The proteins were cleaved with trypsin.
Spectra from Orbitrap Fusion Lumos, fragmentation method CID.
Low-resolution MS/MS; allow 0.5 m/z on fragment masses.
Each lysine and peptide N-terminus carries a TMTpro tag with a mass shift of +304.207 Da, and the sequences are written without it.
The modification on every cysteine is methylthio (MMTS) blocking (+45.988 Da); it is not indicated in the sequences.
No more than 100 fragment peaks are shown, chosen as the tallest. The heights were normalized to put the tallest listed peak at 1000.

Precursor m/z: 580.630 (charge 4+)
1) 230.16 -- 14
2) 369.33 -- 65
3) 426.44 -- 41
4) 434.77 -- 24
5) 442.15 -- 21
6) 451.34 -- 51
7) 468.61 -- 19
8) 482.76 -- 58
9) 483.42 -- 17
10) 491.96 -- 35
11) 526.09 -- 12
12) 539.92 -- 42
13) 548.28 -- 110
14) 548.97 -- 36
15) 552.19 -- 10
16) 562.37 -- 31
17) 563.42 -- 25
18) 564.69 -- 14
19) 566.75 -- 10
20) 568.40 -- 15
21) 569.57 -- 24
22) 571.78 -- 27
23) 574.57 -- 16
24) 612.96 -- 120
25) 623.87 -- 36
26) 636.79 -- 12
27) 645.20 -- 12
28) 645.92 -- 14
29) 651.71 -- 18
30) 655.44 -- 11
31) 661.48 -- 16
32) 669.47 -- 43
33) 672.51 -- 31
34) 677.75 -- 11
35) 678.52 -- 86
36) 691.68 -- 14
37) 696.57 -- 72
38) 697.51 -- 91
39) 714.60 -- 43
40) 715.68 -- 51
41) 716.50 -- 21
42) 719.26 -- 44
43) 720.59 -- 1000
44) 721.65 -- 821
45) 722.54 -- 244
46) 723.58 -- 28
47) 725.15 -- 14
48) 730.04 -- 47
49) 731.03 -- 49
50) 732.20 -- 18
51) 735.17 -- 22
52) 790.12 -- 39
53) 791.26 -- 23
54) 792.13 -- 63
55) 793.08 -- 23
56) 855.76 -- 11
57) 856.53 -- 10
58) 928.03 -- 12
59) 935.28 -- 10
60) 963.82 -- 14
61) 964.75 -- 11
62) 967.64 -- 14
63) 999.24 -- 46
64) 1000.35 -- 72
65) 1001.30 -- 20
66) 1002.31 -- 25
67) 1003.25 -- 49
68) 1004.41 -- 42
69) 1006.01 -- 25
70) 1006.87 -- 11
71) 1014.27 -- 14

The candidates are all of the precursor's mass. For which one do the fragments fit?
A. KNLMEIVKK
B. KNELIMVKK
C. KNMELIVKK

Candidate A. b and y ions matched: 16 for A, 11 for B and 13 for C.

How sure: 99%
Ion assignments: 369.33 = b1++; 451.34 = y1; 548.28 = b4++ or y4++; 612.96 = y5++ or b5++; 678.52 = y6++; 735.17 = y7++; 792.13 = y8++